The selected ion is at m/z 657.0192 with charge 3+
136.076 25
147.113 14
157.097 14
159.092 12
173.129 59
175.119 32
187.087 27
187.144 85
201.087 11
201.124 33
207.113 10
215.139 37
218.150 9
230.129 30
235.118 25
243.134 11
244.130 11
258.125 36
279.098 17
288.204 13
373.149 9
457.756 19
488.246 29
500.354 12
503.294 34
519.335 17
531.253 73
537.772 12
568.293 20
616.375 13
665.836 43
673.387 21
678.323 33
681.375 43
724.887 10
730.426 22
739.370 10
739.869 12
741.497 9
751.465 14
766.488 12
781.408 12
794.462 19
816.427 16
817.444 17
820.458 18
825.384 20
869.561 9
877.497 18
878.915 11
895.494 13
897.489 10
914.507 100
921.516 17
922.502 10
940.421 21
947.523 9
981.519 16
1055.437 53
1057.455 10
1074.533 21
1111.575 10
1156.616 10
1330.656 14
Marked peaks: Y immonium (136.08), y1 (175.12), b2 (235.12), y2 (288.20), y9²⁺ (457.76), y5 (503.29), y10²⁺ (537.77), b5 (568.29), y6 (616.38), b6 (681.38), y7 (730.43), b7 (794.46), y8 (817.44), b8-H2O (877.50), b8 (895.49), y9-NH3 (897.49), y9 (914.51), y10 (1074.53)
Interpretation: PHLGYILTC[+57.0215]PSNLGTGLR
How sure: very high
PTMs: carbamidomethylation on C9
Chemical formula: C87H141N25O25S
Calculated mass: 1968.0251 Da
Error: +5.4 ppm
Share of listed intensity explained: 32%
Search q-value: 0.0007
From protein: Creatine kinase B-type (Ckb, Q04447)
Taxon: Mus musculus
Neutral mass: 1968.036 Da
Cleavage: one end was not made by the enzyme

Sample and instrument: The sample was obtained from Mus musculus. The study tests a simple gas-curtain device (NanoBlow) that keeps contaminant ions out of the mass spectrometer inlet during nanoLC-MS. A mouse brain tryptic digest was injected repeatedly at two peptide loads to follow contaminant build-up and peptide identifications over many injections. Recorded for this sample: material: brain tryptic digest; dose: 100 ng peptide injected. Proteins were proteolysed with trypsin. Acquisition details: instrument Q Exactive, fragmentation HCD.